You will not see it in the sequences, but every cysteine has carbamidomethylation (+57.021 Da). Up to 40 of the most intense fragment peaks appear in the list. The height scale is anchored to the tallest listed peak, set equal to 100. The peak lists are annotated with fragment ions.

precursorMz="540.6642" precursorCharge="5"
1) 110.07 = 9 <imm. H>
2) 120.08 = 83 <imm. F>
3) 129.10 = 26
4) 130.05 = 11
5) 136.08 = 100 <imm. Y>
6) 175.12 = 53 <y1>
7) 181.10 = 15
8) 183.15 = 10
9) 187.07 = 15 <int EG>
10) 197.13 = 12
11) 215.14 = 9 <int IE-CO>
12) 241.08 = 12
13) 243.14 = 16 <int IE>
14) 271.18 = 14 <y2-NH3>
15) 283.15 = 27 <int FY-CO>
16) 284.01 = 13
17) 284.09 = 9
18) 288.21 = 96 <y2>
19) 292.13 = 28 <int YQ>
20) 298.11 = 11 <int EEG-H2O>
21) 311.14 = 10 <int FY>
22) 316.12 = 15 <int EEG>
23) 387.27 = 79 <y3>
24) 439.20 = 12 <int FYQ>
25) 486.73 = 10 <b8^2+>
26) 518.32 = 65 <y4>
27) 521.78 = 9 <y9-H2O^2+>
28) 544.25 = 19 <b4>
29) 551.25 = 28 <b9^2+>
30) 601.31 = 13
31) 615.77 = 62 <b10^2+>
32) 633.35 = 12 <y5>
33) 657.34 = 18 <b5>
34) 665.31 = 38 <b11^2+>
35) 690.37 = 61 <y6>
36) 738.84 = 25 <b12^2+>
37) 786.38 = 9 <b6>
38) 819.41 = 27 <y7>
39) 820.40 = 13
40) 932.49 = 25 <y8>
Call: KDYHIEEGEEVFYQLEGDMVLR
Confidence: 0.99
Other possibilities: none close
Modifications: none
Calculated mass: 2698.2585 Da
Intensity explained: 88%
From protein: 3-hydroxyanthranilate 3,4-dioxygenase (HAAO, P46952)
Order not shown by the fragments: K1-H4, E7-G8, Y13-Q14

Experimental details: The biological material was derived from Homo sapiens. Digestion enzyme: trypsin. These are HCD spectra.